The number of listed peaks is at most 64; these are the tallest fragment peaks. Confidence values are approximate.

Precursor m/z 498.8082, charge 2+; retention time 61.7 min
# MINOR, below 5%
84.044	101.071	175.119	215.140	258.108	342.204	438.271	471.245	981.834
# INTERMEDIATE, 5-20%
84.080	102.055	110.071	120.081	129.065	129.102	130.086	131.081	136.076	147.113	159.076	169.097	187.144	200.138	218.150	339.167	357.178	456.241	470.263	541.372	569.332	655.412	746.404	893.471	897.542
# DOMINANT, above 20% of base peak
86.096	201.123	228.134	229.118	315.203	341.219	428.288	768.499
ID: VELNIIPAK (0.99)
Calculated mass: 995.6015 Da
Intensity explained: 84%
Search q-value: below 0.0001
Protein's organism: Toxoplasma gondii
Neutral mass: 995.602 Da
Residues whose order the peaks leave open: none
Fragment annotation:
84.044: imm. E-H2O
84.080: imm. K-NH3
86.096: imm. L/I
102.055: imm. E
129.102: y1-H2O
130.086: y1-NH3
147.113: y1
169.097: int PA
200.138: y2-H2O
201.123: a2
218.150: y2
228.134: int LN
229.118: b2
315.203: y3
339.167: int ELN-H2O
341.219: int LNI
342.204: b3
357.178: int ELN
428.288: y4
438.271: int NIIP
456.241: b4
470.263: int ELNI
541.372: y5
569.332: b5
655.412: y6
768.499: y7
897.542: y8

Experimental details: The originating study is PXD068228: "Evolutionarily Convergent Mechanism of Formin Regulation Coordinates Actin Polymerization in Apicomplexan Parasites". Organism(s): Toxoplasma gondii ME49. Sample details: strain: ME49; extract: in-gel tryptic digest. Protease for the digest: trypsin. Run on Orbitrap Eclipse.